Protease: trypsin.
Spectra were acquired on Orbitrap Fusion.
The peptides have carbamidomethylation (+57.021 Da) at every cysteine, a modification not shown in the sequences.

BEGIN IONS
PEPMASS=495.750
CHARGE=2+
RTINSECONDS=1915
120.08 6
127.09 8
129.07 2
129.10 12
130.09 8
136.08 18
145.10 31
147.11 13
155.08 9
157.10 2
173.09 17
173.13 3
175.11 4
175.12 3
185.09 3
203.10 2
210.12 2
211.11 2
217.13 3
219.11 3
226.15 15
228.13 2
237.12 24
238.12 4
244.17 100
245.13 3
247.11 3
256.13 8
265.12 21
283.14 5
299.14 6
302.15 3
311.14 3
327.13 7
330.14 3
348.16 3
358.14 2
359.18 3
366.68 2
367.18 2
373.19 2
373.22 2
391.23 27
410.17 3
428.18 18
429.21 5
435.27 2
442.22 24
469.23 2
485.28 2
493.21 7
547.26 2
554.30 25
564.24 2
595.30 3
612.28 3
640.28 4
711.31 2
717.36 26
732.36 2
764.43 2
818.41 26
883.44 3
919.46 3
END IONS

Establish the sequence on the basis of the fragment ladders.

Given a precursor m/z of 495.750 and a charge of 2+, the neutral mass equals 989.485 Da.

y ladder (C-terminus first), start = water + proton (19.018):
y1 147.11: +128.09 = K
y2 244.17: +97.06 = P
y3 391.23: +147.06 = F
y4 554.30: +163.07 = Y
y5 717.36: +163.06 = Y
y6 818.41: +101.05 = T
y7 919.46: +101.05 = T
What remains between the final y ion and the whole peptide (MH+)? 71.03 = A

Answer: the peptide is ATTYYFPK, with calculated mass 989.486 Da.

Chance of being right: 99%
Peak assignments: 120.08 imm F, 129.10 y1-H2O, 130.09 y1-NH3, 136.08 imm Y, 145.10 a2, 147.11 y1, 155.08 b2-H2O, 173.09 b2, 175.11 TT-CO internal, 185.09 TT-H2O internal, 203.10 TT internal, 217.13 FP-CO internal, 226.15 y2-H2O, 237.12 TY-CO internal, 244.17 y2, 245.13 FP internal, 247.11 TY-H2O internal, 256.13 b3-H2O, 265.12 TY internal, 283.14 YF-CO internal, 299.14 YY-CO internal, 311.14 YF internal, 327.13 YY internal, 359.18 y5 2+, 373.22 y3-H2O, 391.23 y3, 410.17 TYY-H2O internal, 428.18 TYY internal, 554.30 y4, 717.36 y5, 818.41 y6, 919.46 y7